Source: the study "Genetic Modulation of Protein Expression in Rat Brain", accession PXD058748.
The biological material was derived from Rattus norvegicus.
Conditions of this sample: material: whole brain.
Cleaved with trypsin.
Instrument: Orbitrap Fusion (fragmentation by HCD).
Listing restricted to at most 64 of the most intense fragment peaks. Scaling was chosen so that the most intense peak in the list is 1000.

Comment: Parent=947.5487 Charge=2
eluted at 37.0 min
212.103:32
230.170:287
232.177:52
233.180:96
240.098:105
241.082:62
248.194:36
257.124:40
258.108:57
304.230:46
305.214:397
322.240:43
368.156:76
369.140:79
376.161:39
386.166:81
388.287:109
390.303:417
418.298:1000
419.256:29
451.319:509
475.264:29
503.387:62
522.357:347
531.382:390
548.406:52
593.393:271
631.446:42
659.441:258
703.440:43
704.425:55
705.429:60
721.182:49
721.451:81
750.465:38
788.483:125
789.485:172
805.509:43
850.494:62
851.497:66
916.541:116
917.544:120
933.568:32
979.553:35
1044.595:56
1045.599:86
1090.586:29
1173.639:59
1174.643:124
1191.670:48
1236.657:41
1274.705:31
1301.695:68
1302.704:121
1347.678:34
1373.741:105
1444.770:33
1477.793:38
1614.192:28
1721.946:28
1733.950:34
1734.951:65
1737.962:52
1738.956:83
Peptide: (tmtpro)-LLQEQQEQAAK(tmtpro) (almost certain)
Modifications: a TMTpro tag on the N-terminus and a TMTpro tag on K11
Chemical formula: C70[13C]14H142N18[15N]4O26
Explained intensity: 67%
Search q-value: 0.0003
Protein match: Golgin B1 (Golgb1, G3V6A8)
Protein's organism: Rattus norvegicus
Observed mass: 1893.083 Da
Fragment assignments: 240.098 int QE-H2O, 257.124 int QQ, 258.108 int QE, 305.214 tag ion, 368.156 int QEQ-H2O, 386.166 int QEQ, 390.303 a1, 418.298 b1, 451.319 y1, 503.387 a2, 522.357 y2, 531.382 b2, 593.393 y3, 631.446 a3, 659.441 b3, 703.440 y4-H2O, 704.425 y4-NH3, 721.451 y4, 788.483 b4, 850.494 y5, 851.497 y5 isotope, 916.541 b5, 917.544 b5 isotope, 1044.595 b6, 1173.639 b7, 1301.695 b8